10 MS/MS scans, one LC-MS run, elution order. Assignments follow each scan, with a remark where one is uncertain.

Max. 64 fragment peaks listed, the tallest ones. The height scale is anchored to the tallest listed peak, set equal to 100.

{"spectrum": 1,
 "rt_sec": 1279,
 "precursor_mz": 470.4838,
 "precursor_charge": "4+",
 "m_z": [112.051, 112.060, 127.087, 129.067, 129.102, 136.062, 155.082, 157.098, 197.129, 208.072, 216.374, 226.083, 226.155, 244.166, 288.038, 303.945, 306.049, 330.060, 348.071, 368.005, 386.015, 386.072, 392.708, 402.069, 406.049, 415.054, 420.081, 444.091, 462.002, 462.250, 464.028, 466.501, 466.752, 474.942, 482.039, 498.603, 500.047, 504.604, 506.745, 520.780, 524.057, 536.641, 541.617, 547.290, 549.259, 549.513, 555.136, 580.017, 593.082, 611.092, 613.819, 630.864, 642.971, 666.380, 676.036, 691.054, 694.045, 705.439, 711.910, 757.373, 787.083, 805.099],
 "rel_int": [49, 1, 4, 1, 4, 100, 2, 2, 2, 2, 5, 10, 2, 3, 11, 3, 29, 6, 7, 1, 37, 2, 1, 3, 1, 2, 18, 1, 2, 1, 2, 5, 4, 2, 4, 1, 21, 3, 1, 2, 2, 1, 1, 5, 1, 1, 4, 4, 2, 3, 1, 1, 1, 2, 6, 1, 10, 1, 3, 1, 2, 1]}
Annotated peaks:
244.166 y(2)
705.439 y(6)
630.864 y(11) 2+
666.380 y(12) 2+
129.102 y(1)-H2O
226.155 y(2)-H2O
Possible peptides:
#1 NSADC[+57.0215]ATDNPKPHKVPK (highly likely)
Elemental formula: C78H127N25O27S
Cleavages seen: 4 of 16

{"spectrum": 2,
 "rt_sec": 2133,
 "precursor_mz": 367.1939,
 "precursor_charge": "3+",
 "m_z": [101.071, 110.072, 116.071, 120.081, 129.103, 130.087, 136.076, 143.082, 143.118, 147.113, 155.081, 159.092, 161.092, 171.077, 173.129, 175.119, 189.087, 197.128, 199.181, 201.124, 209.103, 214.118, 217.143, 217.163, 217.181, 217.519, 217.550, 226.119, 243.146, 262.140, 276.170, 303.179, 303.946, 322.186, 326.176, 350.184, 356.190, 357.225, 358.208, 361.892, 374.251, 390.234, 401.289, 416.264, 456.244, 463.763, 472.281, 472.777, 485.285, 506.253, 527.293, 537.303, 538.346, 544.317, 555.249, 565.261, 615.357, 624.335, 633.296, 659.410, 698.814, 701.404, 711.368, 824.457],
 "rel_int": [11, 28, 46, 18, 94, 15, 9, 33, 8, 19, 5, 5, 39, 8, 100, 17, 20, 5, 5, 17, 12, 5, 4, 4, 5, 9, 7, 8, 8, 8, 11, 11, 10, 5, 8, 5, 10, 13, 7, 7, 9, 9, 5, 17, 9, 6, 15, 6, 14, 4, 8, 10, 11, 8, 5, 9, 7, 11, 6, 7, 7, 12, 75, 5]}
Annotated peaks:
147.113 y(1)
262.140 y(2)
390.234 y(3)
537.303 y(4)
624.335 y(5)
711.368 y(6)
356.190 y(6) 2+
824.457 y(7)
456.244 y(8) 2+
189.087 b(2)
129.103 y(1)-H2O
130.087 y(1)-NH3
171.077 b(2)-H2O
161.092 a(2)
120.081 imm F
Possible peptides:
#1 STSISSFKDK (almost certain)
Elemental formula: C47H78N12O18
Cleavages seen: 8 of 9
Likely also present: RSLQAQLQR [z=3] - y(1) 175.119, y(2) 303.179, b(3) 357.225, y(3) 416.264, b(4) 485.285, y(4) 544.317, y(5) 615.357

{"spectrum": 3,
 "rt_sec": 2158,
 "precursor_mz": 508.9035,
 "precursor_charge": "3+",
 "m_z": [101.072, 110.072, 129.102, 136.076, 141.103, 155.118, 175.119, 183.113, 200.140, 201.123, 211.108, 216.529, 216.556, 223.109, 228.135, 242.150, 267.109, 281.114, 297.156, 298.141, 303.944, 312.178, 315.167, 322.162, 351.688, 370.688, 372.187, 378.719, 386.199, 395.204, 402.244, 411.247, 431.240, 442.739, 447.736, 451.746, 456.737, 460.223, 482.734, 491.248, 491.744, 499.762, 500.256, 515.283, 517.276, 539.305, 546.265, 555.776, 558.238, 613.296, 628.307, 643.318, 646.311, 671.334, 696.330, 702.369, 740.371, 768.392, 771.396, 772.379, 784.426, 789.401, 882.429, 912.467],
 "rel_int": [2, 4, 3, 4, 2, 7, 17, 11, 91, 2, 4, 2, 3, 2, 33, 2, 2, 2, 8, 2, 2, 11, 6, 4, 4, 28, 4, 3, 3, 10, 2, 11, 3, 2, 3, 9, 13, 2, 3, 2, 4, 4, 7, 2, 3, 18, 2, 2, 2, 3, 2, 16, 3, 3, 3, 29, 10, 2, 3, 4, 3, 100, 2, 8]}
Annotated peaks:
696.330 y(5)
882.429 y(7)
555.776 y(9) 2+
129.102 y(1)-H2O
136.076 imm Y
Possible peptides:
#1 NGGGEVESVDYDRK (about even)

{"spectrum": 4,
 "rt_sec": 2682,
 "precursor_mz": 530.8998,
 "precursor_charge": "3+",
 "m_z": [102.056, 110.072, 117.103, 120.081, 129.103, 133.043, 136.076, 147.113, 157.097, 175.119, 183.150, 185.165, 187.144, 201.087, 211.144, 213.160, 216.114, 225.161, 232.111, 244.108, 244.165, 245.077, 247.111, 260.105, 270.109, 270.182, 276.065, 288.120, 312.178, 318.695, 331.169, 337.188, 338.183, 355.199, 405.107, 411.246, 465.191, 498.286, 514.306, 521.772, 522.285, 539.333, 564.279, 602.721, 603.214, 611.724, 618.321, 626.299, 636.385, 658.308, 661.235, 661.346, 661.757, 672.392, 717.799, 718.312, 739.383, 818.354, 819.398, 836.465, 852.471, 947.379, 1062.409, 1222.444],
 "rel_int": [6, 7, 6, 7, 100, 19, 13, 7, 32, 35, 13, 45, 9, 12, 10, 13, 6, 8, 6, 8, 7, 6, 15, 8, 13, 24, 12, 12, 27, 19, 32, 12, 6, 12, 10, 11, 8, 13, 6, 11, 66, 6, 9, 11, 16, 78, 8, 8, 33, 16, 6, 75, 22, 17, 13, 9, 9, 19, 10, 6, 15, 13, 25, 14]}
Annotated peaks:
175.119 y(1)
312.178 y(2)
411.246 y(3)
658.308 y(5)
947.379 y(7)
1062.409 y(8)
1222.444 y(9)
611.724 y(9) 2+
717.799 y(11) 2+
157.097 b(2)
270.182 b(3)
465.191 y(7)-H2O 2+
602.721 y(9)-H2O 2+
603.214 y(9)-NH3 2+
626.299 b(6)-H2O
129.103 a(2)
185.165 internal-VL-CO
213.160 internal-VL
232.111 internal-VC[+57.0215]-CO
245.077 internal-DE
260.105 internal-VC[+57.0215]
276.065 internal-C[+57.0215]D
405.107 internal-C[+57.0215]DE
102.056 imm E
110.072 imm H
133.043 imm C(cam)
Possible peptides:
#1 GVLVC[+57.0215]DEC[+57.0215]C[+57.0215]SVHR (almost certain)
Elemental formula: C62H103N21O22S3
Cleavages seen: 9 of 12

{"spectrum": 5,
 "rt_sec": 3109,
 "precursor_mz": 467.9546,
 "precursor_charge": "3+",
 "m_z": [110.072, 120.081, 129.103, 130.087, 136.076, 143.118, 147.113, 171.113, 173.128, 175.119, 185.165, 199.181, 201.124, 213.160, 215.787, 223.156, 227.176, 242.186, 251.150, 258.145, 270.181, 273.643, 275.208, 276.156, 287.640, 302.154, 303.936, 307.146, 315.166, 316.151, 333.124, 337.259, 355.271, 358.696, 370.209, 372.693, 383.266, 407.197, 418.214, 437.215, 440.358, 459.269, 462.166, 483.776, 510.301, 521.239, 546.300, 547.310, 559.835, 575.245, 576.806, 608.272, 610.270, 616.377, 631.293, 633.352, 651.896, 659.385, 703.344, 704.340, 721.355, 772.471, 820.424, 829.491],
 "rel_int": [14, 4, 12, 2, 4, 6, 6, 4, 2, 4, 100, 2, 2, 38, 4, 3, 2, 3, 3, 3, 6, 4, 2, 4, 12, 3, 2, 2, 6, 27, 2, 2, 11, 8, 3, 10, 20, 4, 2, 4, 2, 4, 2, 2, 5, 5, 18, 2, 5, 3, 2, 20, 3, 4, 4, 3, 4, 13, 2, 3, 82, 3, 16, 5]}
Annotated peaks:
147.113 y(1)
275.208 y(2)
510.301 y(9) 2+
559.835 y(10) 2+
616.377 y(11) 2+
651.896 y(12) 2+
171.113 b(2)
383.266 b(4)
129.103 y(1)-H2O
130.087 y(1)-NH3
143.118 a(2)
355.271 a(4)
Possible peptides:
#1 VAIVSMKGEIVKK (highly likely)
Elemental formula: C63H116N16O17S
Cleavages seen: 6 of 12
Likely also present: HLADHGLLSGVQR [z=3] - y(1) 175.119, b(2) 251.150, b(4) 437.215, y(4) 459.269, y(5) 546.300, b(6) 631.293, y(6) 659.385, y(7) 772.471, y(8) 829.491

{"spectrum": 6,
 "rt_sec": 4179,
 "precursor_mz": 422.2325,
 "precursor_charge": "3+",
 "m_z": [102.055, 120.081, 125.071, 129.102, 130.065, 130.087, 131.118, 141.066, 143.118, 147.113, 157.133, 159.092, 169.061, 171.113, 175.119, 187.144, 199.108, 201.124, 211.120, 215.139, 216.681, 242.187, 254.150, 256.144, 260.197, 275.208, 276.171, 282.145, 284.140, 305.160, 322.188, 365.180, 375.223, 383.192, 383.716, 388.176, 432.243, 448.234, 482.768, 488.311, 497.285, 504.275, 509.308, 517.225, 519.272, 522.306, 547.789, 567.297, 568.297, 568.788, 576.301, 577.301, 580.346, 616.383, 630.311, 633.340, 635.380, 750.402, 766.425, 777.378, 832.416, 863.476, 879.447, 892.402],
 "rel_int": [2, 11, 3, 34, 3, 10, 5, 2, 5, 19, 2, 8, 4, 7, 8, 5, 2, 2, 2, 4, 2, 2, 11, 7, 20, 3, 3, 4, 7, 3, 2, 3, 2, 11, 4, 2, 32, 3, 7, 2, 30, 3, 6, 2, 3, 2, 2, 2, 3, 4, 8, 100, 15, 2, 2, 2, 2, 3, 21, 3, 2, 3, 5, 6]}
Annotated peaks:
147.113 y(1)
260.197 y(2)
375.223 y(3)
488.311 y(4)
635.380 y(5)
750.402 y(6)
879.447 y(7)
504.275 y(8) 2+
547.789 y(9) 2+
576.301 y(10) 2+
171.113 b(2)
630.311 b(6)
777.378 b(7)
129.102 y(1)-H2O
130.087 y(1)-NH3
242.187 y(2)-H2O
567.297 y(10)-H2O 2+
143.118 a(2)
102.055 imm E
120.081 imm F
Possible peptides:
#1 LGSKEDFLDIK (almost certain)
Elemental formula: C57H93N13O19
Cleavages seen: 10 of 10

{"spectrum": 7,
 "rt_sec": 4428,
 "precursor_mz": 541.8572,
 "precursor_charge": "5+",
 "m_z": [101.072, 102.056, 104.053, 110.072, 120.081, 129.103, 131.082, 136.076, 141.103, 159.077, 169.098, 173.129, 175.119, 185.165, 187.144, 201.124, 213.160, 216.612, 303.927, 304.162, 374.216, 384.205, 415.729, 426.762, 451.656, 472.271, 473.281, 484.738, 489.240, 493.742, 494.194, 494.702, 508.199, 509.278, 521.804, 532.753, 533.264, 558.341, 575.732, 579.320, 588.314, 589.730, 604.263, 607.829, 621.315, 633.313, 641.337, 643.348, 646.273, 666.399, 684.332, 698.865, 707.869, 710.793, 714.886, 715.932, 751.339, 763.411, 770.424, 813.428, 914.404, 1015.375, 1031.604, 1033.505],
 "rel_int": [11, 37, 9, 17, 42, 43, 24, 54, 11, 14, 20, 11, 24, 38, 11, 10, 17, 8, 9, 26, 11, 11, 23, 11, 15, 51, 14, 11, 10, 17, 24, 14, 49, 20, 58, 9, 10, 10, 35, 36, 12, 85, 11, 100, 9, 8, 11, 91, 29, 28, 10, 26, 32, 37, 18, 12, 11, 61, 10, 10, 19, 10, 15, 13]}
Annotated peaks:
175.119 y(1)
304.162 y(2)
415.729 y(6) 2+
472.271 y(7) 2+
521.804 y(8) 2+
579.320 y(9) 2+
607.829 y(10) 2+
643.348 y(11) 2+
707.869 y(12) 2+
451.656 b(7) 2+
508.199 b(8) 2+
589.730 b(9) 2+
646.273 b(10) 2+
710.793 b(11) 2+
813.428 y(6)-NH3
698.865 y(12)-H2O 2+
185.165 internal-VI-CO
213.160 internal-VI
101.072 imm Q
102.056 imm E
110.072 imm H
136.076 imm Y
Possible peptides:
#1 C[+57.0215]SC[+57.0215]YHHGLYLEAGDVILRQEER (almost certain)
Elemental formula: C115H177N35O37S2
Cleavages seen: 12 of 21

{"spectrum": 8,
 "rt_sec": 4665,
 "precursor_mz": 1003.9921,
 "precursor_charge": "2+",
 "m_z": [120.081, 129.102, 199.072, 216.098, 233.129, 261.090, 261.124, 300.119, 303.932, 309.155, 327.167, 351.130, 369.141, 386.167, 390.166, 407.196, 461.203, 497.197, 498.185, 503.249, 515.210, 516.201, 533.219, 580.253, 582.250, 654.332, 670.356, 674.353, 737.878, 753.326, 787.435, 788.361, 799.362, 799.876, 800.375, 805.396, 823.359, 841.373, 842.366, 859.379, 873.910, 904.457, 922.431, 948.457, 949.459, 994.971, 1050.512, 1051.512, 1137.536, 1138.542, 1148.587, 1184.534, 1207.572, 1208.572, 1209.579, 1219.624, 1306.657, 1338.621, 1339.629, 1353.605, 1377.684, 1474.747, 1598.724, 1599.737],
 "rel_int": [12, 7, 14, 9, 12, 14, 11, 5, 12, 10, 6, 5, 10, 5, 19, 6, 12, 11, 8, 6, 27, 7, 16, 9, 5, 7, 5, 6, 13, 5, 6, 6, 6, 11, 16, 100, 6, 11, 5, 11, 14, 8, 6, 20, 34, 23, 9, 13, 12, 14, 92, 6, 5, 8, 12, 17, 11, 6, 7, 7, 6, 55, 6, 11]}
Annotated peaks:
805.396 y(8)
904.457 y(9)
1148.587 y(11)
1219.624 y(12)
1306.657 y(13)
1377.684 y(14)
1474.747 y(15)
737.878 y(15) 2+
216.098 b(2)
533.219 b(5)
859.379 b(9)
788.361 y(8)-NH3
199.072 b(2)-NH3
300.119 b(3)-NH3
386.167 b(4)-H2O
515.210 b(5)-H2O
841.373 b(9)-H2O
994.971 precursor-H2O 2+
327.167 internal-PASA
120.081 imm F
Possible peptides:
#1 QSTSEPASAPFVPFSGGGQR (highly likely)
Elemental formula: C87H131N25O30
Cleavages seen: 8 of 19

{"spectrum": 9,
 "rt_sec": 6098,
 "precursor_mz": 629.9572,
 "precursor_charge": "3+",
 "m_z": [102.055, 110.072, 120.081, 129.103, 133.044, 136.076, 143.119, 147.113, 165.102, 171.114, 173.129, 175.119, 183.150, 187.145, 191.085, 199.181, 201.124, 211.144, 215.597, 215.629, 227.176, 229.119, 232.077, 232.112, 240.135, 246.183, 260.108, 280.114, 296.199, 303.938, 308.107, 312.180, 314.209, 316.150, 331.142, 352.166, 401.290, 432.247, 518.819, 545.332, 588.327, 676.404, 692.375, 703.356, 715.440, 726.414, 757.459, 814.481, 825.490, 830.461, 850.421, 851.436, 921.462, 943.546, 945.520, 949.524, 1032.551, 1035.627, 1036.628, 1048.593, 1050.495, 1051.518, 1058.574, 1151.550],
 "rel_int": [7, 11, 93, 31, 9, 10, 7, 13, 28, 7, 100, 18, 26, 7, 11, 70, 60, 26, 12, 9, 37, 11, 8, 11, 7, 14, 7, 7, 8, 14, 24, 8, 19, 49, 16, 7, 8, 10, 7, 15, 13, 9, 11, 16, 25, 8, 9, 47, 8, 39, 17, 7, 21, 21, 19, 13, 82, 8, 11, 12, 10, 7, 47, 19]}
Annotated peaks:
175.119 y(1)
312.180 y(2)
588.327 y(4)
703.356 y(5)
850.421 y(6)
921.462 y(7)
1050.495 y(8)
1151.550 y(9)
308.107 b(2)
280.114 a(2)
331.142 internal-C[+57.0215]VA
102.055 imm E
110.072 imm H
120.081 imm F
133.044 imm C(cam)
136.076 imm Y
Possible peptides:
#1 FC[+57.0215]VAC[+57.0215]VTEAFDYLHR (almost certain)
Elemental formula: C84H122N22O24S2
Cleavages seen: 9 of 14
Likely also present: SLDLDGIIADVK [z=2] - y(1) 147.113, b(2) 201.124, y(2) 246.183, b(3) 316.150, y(4) 432.247, y(5) 545.332, y(7) 715.440, y(8) 830.461, y(9) 943.546, y(10) 1058.574

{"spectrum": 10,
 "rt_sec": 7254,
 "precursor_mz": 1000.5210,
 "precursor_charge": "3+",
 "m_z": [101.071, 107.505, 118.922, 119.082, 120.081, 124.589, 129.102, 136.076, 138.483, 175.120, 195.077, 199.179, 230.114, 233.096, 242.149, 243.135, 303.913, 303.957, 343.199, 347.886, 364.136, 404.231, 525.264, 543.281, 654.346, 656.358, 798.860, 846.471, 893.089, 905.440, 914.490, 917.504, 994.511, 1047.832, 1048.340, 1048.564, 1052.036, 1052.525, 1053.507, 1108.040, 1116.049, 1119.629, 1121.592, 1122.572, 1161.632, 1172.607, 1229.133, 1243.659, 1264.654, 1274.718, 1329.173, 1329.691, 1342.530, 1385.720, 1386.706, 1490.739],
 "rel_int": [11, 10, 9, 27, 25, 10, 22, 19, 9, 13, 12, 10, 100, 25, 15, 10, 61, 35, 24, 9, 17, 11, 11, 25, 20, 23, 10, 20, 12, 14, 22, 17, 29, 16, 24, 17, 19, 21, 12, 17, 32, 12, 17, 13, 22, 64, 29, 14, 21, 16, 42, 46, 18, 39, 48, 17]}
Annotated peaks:
1274.718 y(11)
914.490 y(16) 2+
994.511 y(17) 2+
1052.036 y(18) 2+
1116.049 y(19) 2+
1172.607 y(20) 2+
1229.133 y(21) 2+
1264.654 y(22) 2+
1329.173 y(23) 2+
1385.720 y(24) 2+
230.114 b(2)
343.199 b(3)
543.281 b(5)
656.358 b(6)
129.102 y(1)-H2O
525.264 b(5)-H2O
242.149 internal-QL
101.071 imm Q
120.081 imm F
Possible peptides:
#1 TQLEAILQDC[+57.0215]PGNREPFISELLSQLK (highly likely)
Elemental formula: C131H215N35O43S
Cleavages seen: 10 of 25

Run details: Sample organism: Mus musculus. Proximal and distal colonic epithelium of healthy wild-type mice were compared using a combined metabolomics, lipidomics and proteomics workflow. Each colon region was sampled from four mice in three biopsies each. The proteomics data are label-free. MTBE/MeOH/NH4Cl extraction; protein pellet lysed in urea, reduced, alkylated, trypsin digested, C18 desalted; nanoLC Q Exactive HF-X, DDA, positive mode. Experimental condition: genotype: wild type; health: healthy. Digested with trypsin. Data were collected with HCD fragmentation on Q Exactive HF-X.